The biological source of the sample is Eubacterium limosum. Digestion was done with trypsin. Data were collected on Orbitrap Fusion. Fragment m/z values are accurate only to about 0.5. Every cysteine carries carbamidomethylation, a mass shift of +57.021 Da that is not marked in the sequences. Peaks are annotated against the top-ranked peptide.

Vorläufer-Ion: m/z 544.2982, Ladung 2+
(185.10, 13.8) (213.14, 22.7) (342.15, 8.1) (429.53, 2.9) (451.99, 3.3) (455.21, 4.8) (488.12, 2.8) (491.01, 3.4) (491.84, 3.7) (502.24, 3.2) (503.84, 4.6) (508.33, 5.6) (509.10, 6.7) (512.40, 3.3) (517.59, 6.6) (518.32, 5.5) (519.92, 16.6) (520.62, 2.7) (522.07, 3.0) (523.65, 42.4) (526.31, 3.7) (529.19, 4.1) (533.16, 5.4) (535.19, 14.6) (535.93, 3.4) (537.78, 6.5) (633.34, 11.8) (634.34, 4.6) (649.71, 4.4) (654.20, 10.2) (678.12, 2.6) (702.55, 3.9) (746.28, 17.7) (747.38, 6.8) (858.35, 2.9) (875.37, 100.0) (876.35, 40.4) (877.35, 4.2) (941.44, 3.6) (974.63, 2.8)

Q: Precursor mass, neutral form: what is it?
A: Neutral mass: 1086.582 Da; formula: (m/z − 1.00728) × 2.

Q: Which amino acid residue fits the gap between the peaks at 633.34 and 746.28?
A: That is a gap of 112.94, so it matches leucine or isoleucine (L/I) (residue mass 113.08).

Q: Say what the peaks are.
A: a2 at 185.10; b2 at 213.14; b3 at 342.15; b4 at 455.21; y4 at 518.32; prec-H2O 2+ at 535.19; y5 at 633.34; y5 isotope at 634.34; y6 at 746.28; y6 isotope at 747.38; y7-NH3 at 858.35; y7 at 875.37; y7 isotope at 876.35; b8 at 941.44

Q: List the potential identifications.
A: IVEIDEIEK - high, 99%